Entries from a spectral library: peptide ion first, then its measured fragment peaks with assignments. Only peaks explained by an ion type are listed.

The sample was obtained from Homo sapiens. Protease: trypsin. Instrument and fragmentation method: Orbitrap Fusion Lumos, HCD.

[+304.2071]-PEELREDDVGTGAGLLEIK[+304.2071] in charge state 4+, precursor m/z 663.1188
- 215.139 (5) [internal EL-CO]
- 243.134 (5) [internal EL]
- 305.214 (3) [intact tag]
- 451.320 (56) [y1]
- 564.404 (32) [y2]
- 587.307 (3) [b7^2]
- 644.821 (12) [b8^2]
- 660.353 (2) [b3]
- 675.437 (4) [y3-H2O]
- 693.446 (22) [y3]
- 694.355 (8) [b9^2]
- 722.865 (6) [b10^2]
- 764.384 (2) [b11-H2O^2]
- 773.389 (5) [b11^2]
- 792.895 (3) [b12-H2O^2]
- 801.900 (20) [b12^2]
- 806.531 (7) [y4]
- 837.419 (14) [b13^2]
- 856.924 (3) [b14-H2O^2]
- 865.929 (100) [b14^2]
- 913.473 (2) [b15-H2O^2]
- 922.471 (32) [b15^2]
- 979.013 (5) [b16^2]
- 1043.534 (6) [b17^2]
Confidence: 99%

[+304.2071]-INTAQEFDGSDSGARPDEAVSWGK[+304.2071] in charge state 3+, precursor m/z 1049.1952
- 305.214 (34) [intact tag]
- 390.304 (36) [a1]
- 418.299 (96) [b1]
- 451.320 (19) [y1]
- 508.341 (42) [y2]
- 532.341 (25) [b2]
- 633.388 (26) [b3]
- 694.422 (21) [y3]
- 704.426 (34) [b4]
- 781.452 (51) [y4]
- 832.439 (59) [y13^2]
- 832.488 (18) [b5]
- 832.941 (87) [y13^2+i]
- 880.524 (14) [y5]
- 961.527 (36) [b6]
- 961.980 (100) [y16^2]
- 1033.493 (21) [b17^2]
- 1043.190 (22) [p-H2O^3]
- 1080.602 (42) [y7]
- 1223.622 (70) [b8]
- 1257.096 (15) [y21^2]
- 1292.681 (22) [y9]
- 1293.685 (22) [y9+i]
- 1364.646 (16) [y23^2]
- 1365.141 (32) [y23^2+i]
- 1482.703 (37) [b11]
Confidence: 99%